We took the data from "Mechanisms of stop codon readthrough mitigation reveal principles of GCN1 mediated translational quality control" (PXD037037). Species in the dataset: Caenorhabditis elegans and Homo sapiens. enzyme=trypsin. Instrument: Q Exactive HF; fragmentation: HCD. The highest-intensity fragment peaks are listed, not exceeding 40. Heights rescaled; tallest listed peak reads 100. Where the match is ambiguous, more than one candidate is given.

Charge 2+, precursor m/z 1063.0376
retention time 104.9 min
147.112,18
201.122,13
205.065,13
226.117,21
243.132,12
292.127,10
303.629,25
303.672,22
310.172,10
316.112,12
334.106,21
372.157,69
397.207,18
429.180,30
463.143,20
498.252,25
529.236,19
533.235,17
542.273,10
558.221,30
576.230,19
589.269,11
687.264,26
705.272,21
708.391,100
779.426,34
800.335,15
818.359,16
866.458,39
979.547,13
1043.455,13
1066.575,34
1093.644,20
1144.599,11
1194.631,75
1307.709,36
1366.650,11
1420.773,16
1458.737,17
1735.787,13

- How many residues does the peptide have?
  Peptide length = 20 residues.

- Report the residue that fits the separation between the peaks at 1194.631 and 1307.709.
  Subtraction gives 113.078, which matches the residue mass of leucine or isoleucine (L/I) (113.084).

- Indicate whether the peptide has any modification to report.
  Yes. The peptide carries the following: oxidation on M3.

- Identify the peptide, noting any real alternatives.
  ELM(+15.99)GEEILGASLSAPLTSYK, probability 99%

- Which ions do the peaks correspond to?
  147.11 y1
310.17 y2
397.21 y3
498.25 y4
708.39 y6
779.43 y7
866.46 y8
979.55 y9
1066.58 y10
1194.63 y12
1307.71 y13
243.13 b2
576.23 b5
705.27 b6
818.36 b7
372.16 b3-H2O
429.18 b4-H2O
558.22 b5-H2O
687.26 b6-H2O
800.34 b7-H2O
201.12 SL internal
205.07 M(+15.99)G internal
316.11 GEE internal
334.11 M(+15.99)GE internal
463.14 M(+15.99)GEE internal

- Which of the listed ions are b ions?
  b2, b5, b6 and b7.

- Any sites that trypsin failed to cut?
  Zero.